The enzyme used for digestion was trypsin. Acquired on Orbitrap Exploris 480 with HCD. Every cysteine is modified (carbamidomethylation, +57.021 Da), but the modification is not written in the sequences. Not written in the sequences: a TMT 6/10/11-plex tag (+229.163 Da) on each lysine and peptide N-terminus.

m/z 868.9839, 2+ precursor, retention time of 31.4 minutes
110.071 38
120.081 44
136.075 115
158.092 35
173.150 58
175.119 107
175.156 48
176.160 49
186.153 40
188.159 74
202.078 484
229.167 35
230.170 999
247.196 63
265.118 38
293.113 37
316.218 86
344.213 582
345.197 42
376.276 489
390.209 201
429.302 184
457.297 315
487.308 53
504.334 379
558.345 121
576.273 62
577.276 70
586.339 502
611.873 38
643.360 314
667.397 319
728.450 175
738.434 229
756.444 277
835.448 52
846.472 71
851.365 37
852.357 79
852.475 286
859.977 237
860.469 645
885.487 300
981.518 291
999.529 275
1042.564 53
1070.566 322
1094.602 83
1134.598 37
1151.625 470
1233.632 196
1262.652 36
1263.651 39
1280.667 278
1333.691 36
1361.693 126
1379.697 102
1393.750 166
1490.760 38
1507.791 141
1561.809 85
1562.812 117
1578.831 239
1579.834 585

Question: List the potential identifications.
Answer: NLEGLENAYQK (very high, 99%)

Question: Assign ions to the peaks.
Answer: 136.075 is Imm-Y; 230.170 is intact tag; 316.218 is a1; 344.213 is b1; 376.276 is y1; 429.302 is a2; 457.297 is b2; 487.308 is y2-NH3; 504.334 is y2; 558.345 is a3; 586.339 is b3; 643.360 is b4; 667.397 is y3; 728.450 is a5; 738.434 is y4; 756.444 is b5; 835.448 is y5-NH3; 852.475 is y5; 859.977 is p-H2O 2+; 860.469 is p-NH3 2+; 885.487 is b6; 981.518 is y6; 999.529 is b7; 1070.566 is b8; 1094.602 is y7; 1134.598 is y8-NH3; 1151.625 is y8; 1233.632 is b9; 1262.652 is y9-H2O; 1263.651 is y9-NH3; 1280.667 is y9; 1333.691 is a10; 1361.693 is b10; 1393.750 is y10